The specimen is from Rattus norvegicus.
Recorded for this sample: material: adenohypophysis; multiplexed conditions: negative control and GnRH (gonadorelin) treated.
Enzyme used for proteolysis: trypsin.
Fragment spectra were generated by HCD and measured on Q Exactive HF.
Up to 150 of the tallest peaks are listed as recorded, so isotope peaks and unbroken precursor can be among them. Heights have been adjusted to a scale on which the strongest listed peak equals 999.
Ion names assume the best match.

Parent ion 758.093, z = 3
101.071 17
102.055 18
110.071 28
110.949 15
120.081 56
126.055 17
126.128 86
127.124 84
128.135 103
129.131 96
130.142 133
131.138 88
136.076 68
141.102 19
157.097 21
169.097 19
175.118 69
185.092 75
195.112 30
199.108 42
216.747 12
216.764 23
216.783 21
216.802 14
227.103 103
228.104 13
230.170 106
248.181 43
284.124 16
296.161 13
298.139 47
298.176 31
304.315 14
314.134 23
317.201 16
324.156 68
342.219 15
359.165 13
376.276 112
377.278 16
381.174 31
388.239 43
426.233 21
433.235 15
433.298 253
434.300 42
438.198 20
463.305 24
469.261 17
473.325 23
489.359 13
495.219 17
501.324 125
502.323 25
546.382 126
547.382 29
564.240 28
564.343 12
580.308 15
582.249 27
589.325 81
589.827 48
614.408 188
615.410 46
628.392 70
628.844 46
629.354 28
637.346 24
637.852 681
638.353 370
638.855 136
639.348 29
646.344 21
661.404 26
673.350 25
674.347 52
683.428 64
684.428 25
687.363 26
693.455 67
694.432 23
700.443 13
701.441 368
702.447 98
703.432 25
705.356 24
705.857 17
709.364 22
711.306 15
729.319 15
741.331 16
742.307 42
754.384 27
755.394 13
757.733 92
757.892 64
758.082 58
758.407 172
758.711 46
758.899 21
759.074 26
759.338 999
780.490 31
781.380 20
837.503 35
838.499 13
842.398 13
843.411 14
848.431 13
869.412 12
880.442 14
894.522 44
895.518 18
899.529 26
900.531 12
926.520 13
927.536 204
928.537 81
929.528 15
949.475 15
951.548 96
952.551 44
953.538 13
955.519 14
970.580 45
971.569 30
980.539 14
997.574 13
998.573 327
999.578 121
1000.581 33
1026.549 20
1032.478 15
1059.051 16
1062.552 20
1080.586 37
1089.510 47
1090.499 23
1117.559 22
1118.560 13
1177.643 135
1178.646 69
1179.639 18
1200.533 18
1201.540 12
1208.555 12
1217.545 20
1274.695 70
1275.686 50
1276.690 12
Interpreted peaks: 102.055 [E immonium] | 120.081 [F immonium] | 126.128 [reporter ion] | 127.124 [reporter ion] | 128.135 [reporter ion] | 129.131 [reporter ion] | 130.142 [reporter ion] | 131.138 [reporter ion] | 141.102 [int(AP-CO)] | 157.097 [int(SP-CO)] | 169.097 [int(AP)] | 185.092 [int(SP)] | 195.112 [int(PP)] | 199.108 [int(PE-CO)] | 227.103 [int(PE)] | 228.104 [int(PE) iso1] | 230.170 [whole tag] | 284.124 [int(PEG)] | 298.139 [int(PEA)] | 298.176 [int(LSP)] | 314.134 [int(SPE)] | 317.201 [b1] | 324.156 [int(PPE)] | 376.276 [y1] | 377.278 [y1 iso1] | 381.174 [int(PPEG)] | 388.239 [b2] | 433.298 [y2] | 434.300 [y2 iso1] | 438.198 [int(PPEGG)] | 473.325 [a3] | 495.219 [int(PPEGGG)] | 501.324 [b3] | 502.323 [b3 iso1] | 546.382 [y3] | 547.382 [y3 iso1] | 589.325 [y10++] | 589.827 [y10++ iso1] | 614.408 [b4] | 615.410 [b4 iso1] | 628.844 [y11-H2O++] | 637.852 [y11++] | 638.353 [y11++ iso1] | 638.855 [y11++ iso2] | 683.428 [b5-H2O] | 684.428 [b5-H2O iso1] | 693.455 [y4] | 701.441 [b5] | 702.447 [b5 iso1] | 837.503 [y6] | 894.522 [y7] | 895.518 [y7 iso1] | 927.536 [b7] | 928.537 [b7 iso1] | 951.548 [y8] | 952.551 [y8 iso1] | 970.580 [a8] | 998.573 [b8] | 999.578 [b8 iso1] | 1000.581 [b8 iso2] | 1080.586 [y9] | 1177.643 [y10] | 1178.646 [y10 iso1] | 1179.639 [y10 iso2] | 1274.695 [y11]
Best candidate: [TMT6plex]-SALLSPEAPPEGGGSFLGK[TMT6plex] - 99%
Modifications: a TMT 6/10/11-plex tag on the N-terminus and a TMT 6/10/11-plex tag on K19
Cleavages seen: 16 of 18
Protein match: Endonuclease domain containing 1 (Endod1, D3ZIP8)
Location: 312-330
Observed mass: 2271.257 Da